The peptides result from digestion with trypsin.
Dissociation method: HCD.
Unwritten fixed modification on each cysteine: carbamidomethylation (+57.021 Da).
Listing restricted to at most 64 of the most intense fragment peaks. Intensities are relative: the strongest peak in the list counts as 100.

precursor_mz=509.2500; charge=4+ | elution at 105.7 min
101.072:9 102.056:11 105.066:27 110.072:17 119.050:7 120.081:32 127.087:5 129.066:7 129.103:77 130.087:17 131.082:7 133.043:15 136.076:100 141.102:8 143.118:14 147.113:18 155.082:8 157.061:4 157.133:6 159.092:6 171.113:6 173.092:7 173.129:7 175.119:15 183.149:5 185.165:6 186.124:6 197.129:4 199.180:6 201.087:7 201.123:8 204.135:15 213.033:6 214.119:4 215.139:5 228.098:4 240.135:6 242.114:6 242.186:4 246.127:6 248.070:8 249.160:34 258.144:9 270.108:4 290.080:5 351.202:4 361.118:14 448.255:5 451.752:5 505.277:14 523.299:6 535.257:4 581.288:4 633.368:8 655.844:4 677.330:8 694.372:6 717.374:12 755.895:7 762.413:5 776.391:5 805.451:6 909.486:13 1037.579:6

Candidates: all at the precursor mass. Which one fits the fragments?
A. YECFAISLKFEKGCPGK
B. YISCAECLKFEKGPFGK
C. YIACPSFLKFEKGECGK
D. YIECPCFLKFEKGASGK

B fits best. The b and y ion matches total 3 for A, 11 for B, 2 for C and 2 for D.

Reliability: 0.99
Assigned peaks:
102.056,imm(E)
120.081,imm(F)
129.103,y_1-H2O
130.087,y_1-NH3
133.043,imm(C(cam))
136.076,imm(Y)
147.113,y_1
186.124,y_2-H2O
204.135,y_2
249.160,a_2
351.202,y_3
361.118,CAE internal
448.255,y_4
505.277,y_5
633.368,y_6
655.844,y_11(2+)
755.895,y_13(2+)
762.413,y_7
909.486,y_8
1037.579,y_9